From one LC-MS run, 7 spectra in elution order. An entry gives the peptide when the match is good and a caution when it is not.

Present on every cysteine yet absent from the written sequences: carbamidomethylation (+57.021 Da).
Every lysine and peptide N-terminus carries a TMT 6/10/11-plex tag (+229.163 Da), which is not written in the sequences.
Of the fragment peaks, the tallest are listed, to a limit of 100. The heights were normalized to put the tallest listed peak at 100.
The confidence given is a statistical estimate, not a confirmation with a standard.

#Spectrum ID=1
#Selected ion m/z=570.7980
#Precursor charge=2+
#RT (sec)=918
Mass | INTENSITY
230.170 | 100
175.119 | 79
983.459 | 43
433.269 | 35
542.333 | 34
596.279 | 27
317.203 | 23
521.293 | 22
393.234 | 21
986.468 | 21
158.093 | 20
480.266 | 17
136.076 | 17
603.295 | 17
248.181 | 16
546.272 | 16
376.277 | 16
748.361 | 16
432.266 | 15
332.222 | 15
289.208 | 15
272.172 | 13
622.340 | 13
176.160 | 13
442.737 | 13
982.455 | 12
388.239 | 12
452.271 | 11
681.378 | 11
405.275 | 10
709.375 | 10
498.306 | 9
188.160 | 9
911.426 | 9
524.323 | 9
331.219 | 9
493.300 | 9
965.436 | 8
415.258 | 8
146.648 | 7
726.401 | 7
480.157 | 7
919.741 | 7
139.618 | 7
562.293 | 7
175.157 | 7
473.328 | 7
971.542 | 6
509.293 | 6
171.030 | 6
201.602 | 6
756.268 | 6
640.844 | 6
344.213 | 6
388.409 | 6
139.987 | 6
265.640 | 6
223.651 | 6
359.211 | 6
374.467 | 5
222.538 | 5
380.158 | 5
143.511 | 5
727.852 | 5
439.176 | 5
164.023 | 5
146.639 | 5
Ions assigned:
230.170  intact tag
175.119  y1+
521.293  b2+
393.234  b1+
158.093  y1-NH3+
136.076  imm. Y
748.361  y6+
622.340  b3+
681.378  a4+
709.375  b4+
493.300  a2+
Best match: YQTSQER, probability 25%; none of these, probability 75%
Precursor neutral mass: 1139.581 Da

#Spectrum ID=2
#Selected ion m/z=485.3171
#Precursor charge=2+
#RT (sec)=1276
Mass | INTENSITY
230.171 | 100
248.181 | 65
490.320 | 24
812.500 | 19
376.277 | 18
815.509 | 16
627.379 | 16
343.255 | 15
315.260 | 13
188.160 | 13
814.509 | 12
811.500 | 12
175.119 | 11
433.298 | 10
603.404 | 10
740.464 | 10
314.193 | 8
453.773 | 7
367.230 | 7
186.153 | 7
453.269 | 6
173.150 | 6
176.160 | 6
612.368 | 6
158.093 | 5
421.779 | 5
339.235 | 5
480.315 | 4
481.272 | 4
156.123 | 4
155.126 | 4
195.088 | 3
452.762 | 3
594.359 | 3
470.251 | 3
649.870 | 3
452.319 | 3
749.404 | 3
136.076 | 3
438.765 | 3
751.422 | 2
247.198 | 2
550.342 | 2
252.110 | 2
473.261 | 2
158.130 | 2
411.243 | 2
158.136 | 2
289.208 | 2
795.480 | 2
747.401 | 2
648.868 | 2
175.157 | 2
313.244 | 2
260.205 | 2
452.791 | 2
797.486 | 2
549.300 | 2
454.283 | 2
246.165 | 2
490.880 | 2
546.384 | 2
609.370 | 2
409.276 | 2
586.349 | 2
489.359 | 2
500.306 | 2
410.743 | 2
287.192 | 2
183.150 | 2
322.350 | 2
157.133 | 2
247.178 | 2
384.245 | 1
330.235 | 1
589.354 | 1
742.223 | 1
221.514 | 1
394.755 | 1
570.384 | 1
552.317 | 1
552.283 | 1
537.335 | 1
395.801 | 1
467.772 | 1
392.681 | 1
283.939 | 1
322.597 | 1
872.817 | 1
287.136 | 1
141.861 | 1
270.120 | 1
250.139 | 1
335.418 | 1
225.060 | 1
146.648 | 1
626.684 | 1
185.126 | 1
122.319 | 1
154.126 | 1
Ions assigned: -
Best match: no confident match
Precursor neutral mass: 968.620 Da

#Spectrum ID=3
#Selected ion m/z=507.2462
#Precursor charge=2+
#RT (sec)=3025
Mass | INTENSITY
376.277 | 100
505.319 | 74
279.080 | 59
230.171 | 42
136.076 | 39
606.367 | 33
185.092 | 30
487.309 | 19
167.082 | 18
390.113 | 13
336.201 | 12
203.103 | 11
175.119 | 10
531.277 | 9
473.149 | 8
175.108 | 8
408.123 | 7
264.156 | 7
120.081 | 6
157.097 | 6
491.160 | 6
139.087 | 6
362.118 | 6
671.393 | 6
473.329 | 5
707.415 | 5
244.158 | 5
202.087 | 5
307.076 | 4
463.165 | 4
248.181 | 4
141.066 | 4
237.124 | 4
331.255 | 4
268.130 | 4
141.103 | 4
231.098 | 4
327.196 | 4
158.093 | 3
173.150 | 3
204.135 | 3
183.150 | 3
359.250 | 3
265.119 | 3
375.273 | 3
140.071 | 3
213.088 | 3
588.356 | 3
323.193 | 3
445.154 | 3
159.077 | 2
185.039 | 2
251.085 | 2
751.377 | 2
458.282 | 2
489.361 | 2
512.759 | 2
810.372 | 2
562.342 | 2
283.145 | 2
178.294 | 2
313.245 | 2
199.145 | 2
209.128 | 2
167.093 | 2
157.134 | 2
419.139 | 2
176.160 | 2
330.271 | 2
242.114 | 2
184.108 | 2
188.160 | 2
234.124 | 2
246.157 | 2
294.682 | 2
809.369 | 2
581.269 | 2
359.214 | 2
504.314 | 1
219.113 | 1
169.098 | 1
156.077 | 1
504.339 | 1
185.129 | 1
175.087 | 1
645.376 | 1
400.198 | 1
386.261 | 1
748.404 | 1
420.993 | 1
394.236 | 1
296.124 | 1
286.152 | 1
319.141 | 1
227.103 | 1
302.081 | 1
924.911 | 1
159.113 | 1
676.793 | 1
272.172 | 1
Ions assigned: -
Best match: none found
Precursor neutral mass: 1012.478 Da

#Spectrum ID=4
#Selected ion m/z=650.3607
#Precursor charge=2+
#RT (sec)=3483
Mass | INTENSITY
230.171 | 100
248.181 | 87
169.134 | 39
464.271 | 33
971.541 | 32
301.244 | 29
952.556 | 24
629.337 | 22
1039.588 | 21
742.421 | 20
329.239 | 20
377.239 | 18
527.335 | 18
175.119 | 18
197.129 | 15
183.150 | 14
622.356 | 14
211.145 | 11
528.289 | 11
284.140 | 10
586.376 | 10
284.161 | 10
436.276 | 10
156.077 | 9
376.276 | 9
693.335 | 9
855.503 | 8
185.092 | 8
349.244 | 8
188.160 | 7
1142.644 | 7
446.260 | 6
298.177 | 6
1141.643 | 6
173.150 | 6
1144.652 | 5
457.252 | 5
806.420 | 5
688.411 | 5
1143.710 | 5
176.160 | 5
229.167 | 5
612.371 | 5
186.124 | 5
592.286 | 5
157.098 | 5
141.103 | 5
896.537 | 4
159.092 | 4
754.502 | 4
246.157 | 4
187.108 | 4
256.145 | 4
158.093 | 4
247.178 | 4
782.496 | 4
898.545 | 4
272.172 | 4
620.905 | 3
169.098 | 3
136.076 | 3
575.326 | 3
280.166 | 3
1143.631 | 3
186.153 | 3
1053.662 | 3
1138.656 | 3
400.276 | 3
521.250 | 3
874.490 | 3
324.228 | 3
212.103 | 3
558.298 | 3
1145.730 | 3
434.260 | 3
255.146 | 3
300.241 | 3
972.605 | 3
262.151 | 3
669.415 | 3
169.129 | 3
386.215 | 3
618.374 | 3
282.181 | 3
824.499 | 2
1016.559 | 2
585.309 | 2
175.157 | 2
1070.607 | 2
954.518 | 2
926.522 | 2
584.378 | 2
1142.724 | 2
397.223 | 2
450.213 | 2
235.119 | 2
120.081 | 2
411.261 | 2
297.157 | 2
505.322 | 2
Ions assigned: -
Best match: none found
Precursor neutral mass: 1298.707 Da

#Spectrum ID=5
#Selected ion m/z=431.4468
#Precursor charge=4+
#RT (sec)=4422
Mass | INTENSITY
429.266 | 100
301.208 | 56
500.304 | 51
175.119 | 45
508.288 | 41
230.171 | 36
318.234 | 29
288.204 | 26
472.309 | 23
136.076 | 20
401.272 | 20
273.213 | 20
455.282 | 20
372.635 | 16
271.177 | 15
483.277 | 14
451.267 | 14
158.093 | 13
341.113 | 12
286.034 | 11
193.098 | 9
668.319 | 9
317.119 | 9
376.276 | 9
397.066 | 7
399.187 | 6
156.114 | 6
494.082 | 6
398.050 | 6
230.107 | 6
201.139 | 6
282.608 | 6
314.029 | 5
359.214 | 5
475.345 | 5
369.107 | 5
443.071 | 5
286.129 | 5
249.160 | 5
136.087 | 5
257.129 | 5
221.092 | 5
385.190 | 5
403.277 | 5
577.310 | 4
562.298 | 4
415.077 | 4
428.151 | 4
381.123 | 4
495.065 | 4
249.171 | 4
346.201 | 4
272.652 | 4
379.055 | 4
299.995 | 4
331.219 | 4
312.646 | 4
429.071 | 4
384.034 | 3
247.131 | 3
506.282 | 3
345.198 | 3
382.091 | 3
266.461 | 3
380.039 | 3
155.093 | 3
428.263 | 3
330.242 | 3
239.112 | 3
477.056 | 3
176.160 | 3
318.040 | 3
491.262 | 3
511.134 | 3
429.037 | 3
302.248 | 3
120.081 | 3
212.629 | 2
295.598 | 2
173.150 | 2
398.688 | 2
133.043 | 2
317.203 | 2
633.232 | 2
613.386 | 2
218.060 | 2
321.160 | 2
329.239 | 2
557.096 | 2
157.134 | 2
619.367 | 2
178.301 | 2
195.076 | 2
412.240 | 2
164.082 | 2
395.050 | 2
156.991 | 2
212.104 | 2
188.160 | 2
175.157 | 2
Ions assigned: -
Best match: no peptide assigned
Precursor neutral mass: 1721.758 Da

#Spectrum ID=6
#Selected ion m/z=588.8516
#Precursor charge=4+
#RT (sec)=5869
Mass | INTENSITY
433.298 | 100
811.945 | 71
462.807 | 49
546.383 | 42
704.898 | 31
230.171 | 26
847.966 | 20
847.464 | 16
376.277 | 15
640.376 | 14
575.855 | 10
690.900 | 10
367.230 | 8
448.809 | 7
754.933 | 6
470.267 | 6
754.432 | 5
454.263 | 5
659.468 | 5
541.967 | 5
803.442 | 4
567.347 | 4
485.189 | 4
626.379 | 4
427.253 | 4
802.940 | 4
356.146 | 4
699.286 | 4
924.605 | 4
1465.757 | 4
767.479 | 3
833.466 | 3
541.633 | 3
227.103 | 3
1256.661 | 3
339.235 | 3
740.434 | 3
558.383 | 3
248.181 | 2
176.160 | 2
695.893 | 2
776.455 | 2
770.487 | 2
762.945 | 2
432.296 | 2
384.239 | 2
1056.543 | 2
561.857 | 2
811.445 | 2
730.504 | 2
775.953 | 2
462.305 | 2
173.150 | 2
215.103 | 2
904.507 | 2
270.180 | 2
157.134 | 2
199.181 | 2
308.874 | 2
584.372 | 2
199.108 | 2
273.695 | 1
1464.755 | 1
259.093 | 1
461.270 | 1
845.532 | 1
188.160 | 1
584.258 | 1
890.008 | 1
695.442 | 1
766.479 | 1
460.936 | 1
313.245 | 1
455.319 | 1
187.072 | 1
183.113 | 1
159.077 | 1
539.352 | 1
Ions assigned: -
Best match: no reliable match
Precursor neutral mass: 2351.377 Da

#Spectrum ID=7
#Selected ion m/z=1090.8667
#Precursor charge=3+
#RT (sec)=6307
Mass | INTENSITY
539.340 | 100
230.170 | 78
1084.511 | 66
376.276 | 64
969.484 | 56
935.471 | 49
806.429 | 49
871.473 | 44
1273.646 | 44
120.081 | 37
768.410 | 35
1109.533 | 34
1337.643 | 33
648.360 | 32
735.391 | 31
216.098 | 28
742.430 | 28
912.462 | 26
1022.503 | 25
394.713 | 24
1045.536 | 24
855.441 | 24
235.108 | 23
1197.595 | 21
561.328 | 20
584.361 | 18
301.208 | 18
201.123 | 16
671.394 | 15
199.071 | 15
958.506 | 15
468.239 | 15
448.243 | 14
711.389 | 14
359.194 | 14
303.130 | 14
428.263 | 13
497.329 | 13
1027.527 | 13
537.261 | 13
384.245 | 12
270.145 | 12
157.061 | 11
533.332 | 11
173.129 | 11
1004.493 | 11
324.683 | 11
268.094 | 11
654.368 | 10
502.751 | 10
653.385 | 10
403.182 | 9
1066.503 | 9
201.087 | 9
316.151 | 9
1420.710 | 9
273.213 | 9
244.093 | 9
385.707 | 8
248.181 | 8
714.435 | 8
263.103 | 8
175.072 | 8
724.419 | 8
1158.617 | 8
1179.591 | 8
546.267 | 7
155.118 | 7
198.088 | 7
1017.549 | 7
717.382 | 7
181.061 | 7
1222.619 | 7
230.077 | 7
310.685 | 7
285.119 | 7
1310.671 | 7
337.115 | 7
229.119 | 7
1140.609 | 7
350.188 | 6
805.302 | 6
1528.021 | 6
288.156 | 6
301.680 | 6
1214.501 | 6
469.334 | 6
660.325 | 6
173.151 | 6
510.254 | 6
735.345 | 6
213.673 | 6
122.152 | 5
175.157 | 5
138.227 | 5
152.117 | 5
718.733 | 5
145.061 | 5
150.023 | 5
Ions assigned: -
Best match: unidentified
Precursor neutral mass: 3269.578 Da

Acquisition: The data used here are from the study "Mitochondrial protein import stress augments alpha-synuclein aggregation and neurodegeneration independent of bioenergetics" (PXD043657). The sample comes from Mus musculus. Mouse model of Parkinson disease expressing A53T alpha-synuclein was compared with the same model carrying a mild mitochondrial protein import clogger (Ant1 mutant). Detergent-insoluble fractions of spinal cord were analysed by TMT proteomics to find co-aggregating mitochondrial proteins. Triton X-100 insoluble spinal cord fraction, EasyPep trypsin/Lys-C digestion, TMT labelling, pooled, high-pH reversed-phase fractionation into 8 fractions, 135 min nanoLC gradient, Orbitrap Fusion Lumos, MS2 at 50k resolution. Sample conditions: material: spinal cord, Triton X-100 insoluble fraction; extract: 0.5% Triton X-100 insoluble fraction. The protein sample was treated with trypsin for digestion. Data were collected on Orbitrap Fusion Lumos.